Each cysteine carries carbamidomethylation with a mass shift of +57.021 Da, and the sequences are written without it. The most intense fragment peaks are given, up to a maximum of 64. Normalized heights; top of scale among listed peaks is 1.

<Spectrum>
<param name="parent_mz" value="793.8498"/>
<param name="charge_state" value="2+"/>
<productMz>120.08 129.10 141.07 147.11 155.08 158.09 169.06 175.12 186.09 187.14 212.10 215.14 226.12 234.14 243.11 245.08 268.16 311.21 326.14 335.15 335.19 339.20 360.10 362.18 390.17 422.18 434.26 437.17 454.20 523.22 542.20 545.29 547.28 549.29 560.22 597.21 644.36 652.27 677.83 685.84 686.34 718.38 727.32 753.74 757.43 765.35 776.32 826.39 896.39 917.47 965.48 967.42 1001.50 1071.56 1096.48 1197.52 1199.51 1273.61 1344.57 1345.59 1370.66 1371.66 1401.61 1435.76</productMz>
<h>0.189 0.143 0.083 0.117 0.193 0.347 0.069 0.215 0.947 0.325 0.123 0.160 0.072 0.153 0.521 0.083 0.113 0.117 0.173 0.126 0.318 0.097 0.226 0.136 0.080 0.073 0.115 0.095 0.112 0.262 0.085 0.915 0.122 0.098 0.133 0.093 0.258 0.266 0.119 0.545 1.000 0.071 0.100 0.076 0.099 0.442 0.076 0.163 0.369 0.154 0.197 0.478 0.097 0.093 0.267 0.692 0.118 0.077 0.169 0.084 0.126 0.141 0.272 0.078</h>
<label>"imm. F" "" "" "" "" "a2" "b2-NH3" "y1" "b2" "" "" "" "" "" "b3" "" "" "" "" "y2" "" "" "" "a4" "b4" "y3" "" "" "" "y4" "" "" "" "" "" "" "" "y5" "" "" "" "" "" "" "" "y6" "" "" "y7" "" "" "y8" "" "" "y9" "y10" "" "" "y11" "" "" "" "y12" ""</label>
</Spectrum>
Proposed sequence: NAGFTEAMLETSCR - 99%
Mods: only the fixed ones
Chemical formula: C64H103N19O24S2
Calculated mass: 1585.6865 Da
Precursor mass error: -0.9 ppm
Matched intensity: 43%
Protein match: Serine/threonine-protein kinase LMTK2 (LMTK2, Q8IWU2)
Position in protein: 751-764
Species: Homo sapiens
Residues whose order the peaks leave open: N1-A2

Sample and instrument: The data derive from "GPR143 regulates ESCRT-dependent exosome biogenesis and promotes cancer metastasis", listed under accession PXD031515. Sample source (organism): Homo sapiens. Run on Q Exactive.